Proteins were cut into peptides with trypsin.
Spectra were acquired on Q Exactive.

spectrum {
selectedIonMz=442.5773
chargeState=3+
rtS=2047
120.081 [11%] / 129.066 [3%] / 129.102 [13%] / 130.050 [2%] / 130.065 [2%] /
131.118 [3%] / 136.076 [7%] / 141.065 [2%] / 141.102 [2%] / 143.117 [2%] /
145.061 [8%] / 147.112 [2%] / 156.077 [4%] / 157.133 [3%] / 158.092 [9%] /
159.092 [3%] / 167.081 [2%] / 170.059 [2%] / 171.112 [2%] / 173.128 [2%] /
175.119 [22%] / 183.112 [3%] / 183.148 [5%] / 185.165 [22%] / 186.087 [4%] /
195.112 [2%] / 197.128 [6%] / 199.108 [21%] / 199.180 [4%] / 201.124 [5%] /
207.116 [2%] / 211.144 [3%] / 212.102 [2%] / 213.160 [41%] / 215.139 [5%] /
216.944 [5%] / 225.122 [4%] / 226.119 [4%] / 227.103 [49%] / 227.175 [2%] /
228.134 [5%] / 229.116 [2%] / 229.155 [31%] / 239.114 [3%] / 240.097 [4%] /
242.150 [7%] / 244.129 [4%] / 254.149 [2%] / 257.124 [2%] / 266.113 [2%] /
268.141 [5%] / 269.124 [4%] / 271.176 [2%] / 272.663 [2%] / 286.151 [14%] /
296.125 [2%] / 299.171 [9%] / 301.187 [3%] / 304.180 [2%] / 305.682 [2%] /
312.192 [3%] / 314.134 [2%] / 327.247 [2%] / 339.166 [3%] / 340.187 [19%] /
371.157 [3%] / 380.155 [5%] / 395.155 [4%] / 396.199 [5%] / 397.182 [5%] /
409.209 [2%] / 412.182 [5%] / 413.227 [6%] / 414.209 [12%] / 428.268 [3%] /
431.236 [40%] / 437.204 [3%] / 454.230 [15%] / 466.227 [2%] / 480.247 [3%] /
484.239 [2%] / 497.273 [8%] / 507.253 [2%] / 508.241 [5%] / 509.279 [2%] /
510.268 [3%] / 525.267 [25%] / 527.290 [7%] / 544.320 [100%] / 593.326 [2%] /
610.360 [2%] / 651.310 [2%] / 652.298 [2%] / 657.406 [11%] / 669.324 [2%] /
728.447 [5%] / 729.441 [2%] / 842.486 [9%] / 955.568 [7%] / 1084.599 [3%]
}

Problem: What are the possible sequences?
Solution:
* GSPEINAILQQR: high, 99%

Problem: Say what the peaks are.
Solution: 145.061 b_2, 158.092 y_1-NH3, 175.119 y_1, 272.663 y_4++, 286.151 y_2-NH3, 296.125 int SPE-H2O, 299.171 int INA, 314.134 int SPE, 340.187 int PEI, 371.157 b_4, 413.227 y_7-NH3++, 414.209 y_3-NH3, 431.236 y_3, 454.230 int PEIN, 466.227 b_5-H2O, 484.239 b_5, 525.267 int PEINA, 527.290 y_4-NH3, 544.320 y_4, 651.310 b_7-H2O, 652.298 b_7-NH3, 657.406 y_5, 669.324 b_7, 728.447 y_6, 842.486 y_7, 955.568 y_8, 1084.599 y_9

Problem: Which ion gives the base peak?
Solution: Assignment for m/z 544.320: y_4, i.e. the last 4 residues (LQQR), charge 1+.

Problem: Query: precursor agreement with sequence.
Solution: Expected m/z 442.5772; deviation +0.1 ppm.

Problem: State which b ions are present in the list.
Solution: b2, b4, b5 and b7.

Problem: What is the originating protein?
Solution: geranylgeranyl diphosphate synthase (AA0117_g9093, A0A4Q4N8L2, Alternaria alternata), residues 624 to 635 (shared; other genes: 1).